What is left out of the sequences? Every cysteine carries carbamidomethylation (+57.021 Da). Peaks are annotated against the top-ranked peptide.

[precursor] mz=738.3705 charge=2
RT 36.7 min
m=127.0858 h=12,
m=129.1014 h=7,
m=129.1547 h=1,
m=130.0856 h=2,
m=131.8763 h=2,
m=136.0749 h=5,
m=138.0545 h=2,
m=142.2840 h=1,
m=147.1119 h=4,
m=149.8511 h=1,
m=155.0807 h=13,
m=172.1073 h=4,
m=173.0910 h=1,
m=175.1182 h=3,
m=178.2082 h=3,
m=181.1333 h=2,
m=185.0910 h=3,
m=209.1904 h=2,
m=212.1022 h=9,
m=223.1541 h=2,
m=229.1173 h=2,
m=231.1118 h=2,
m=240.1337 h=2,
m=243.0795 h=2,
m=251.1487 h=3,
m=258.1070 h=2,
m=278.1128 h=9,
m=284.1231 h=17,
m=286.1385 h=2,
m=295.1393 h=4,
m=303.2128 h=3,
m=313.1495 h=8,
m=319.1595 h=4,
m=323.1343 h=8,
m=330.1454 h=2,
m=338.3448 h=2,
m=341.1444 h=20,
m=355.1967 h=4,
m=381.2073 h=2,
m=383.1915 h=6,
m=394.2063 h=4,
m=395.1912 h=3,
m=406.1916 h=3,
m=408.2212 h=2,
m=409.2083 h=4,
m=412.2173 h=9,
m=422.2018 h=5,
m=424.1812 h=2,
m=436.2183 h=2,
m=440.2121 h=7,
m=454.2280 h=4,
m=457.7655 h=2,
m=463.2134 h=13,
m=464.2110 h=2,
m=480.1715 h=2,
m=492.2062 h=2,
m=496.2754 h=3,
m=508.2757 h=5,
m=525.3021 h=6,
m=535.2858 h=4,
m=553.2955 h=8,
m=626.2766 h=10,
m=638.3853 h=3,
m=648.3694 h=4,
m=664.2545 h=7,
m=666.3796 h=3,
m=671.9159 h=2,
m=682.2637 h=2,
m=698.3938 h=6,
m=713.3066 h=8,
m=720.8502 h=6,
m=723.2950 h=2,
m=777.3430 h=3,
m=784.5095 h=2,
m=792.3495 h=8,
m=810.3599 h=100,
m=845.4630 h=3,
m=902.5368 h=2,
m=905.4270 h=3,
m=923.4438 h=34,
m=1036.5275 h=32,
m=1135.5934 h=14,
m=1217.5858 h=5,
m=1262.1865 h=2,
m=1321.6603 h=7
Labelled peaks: 127.0858 a(2), 129.1014 y(1)-H2O, 130.0856 y(1)-NH3, 136.0749 imm Y, 147.1119 y(1), 155.0807 b(2), 185.0910 int PS, 212.1022 b(3), 229.1173 int EV, 284.1231 int PGE, 286.1385 int GEV, 313.1495 a(4), 319.1595 y(3), 323.1343 b(4)-H2O, 341.1444 b(4), 383.1915 int PGEV, 406.1916 y(4), 412.2173 a(5), 422.2018 b(5)-H2O, 440.2121 b(5), 463.2134 y(5), 492.2062 int PSYGS, 496.2754 int PGEVL, 525.3021 a(6), 535.2858 b(6)-H2O, 553.2955 b(6), 626.2766 y(6), 638.3853 a(7), 648.3694 b(7)-H2O, 666.3796 b(7), 713.3066 y(7), 792.3495 y(8)-H2O, 810.3599 y(8), 905.4270 y(9)-H2O, 923.4438 y(9), 1036.5275 y(10), 1135.5934 y(11), 1321.6603 y(13)
Leading candidate: GPGEVLLPSYGSGDK, confident, 99%
PTMs: none | Elemental formula: C65H102N16O23 | Calculated mass: 1474.7304 Da | Share of listed intensity explained: 75% | Bond coverage: 12 of 14 | From protein: beta-N-acetylhexosaminidase (Fjoh_4808, A5FAG5) | Residues: 213-227 | Order not fixed by the main ion series: G1-P2, G13-D14

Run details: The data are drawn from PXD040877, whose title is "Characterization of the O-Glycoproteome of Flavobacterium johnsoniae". Species sampled: Flavobacterium johnsoniae UW101. Sample conditions: strain: UW101; extract: SDS-PAGE gel bands, trypsin digest. Cleaved with trypsin. Instrument: Orbitrap Fusion Lumos.